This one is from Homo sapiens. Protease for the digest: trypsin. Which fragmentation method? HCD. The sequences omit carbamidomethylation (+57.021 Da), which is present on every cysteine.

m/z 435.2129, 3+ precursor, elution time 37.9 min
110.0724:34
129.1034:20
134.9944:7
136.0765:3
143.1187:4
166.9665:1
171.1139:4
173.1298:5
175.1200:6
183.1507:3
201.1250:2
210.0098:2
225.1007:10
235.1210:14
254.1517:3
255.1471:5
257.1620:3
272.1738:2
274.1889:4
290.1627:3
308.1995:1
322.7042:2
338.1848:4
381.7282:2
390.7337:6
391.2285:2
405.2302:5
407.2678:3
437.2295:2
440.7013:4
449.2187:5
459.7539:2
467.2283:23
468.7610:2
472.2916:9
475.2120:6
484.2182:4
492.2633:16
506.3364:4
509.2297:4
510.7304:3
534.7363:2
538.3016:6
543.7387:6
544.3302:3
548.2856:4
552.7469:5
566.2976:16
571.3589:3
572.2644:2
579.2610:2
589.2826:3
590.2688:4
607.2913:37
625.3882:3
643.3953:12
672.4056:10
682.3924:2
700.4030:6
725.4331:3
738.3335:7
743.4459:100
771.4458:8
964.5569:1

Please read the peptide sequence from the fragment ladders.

Precursor (3+) at m/z 435.2129: neutral mass 1302.617 Da.

Here is the y series, read from the C-terminus and starting from water plus a proton (19.018):
y1 175.1200: +156.1022 = R
y2 274.1889: +99.0689 = V
y3 405.2302: +131.0413 = M
y4 492.2633: +87.0331 = S
y5 607.2913: +115.0280 = perhaps D
y6 738.3335: +131.0422 = M
From the last y ion to the intact peptide (MH+): 565.29 = a stretch that the mass alone does not identify

Starting from a proton (1.007), the b series reads from the N-terminus:
b2 225.1007: +224.0934 = possibly H + S
b3 338.1848: +113.0841 = L/I
b4 467.2283: +129.0435 = E
b5 566.2976: +99.0693 = V

These singly charged ions give only part of the sequence: <224.0934>LEVM<115.0280>SMVR. Read L as L or I.

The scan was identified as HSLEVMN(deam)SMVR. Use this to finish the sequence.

HS accounts for the 224.0934 gap (calc. 224.091).
N(deam) accounts for the 115.0280 gap (calc. 115.027).
Its calculated mass is 1302.606 Da, and the precursor gives 1302.617.

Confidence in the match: very high
Annotated peaks:
y_1 +R: 175.1200
y_2 +V: 274.1889
y_3 +M: 405.2302
y_4 +S: 492.2633
y_5 +N(deam): 607.2913
y_6 +M: 738.3335
b_2 +HS: 225.1007
b_3 +L: 338.1848
b_4 +E: 467.2283
b_5 +V: 566.2976
y_2-NH3: 257.1620
y_5-H2O: 589.2826
y_5-NH3: 590.2688
y_8-NH3²⁺: 475.2120
b_4-H2O: 449.2187
b_5-H2O: 548.2856
a_5: 538.3016
immonium H: 110.0724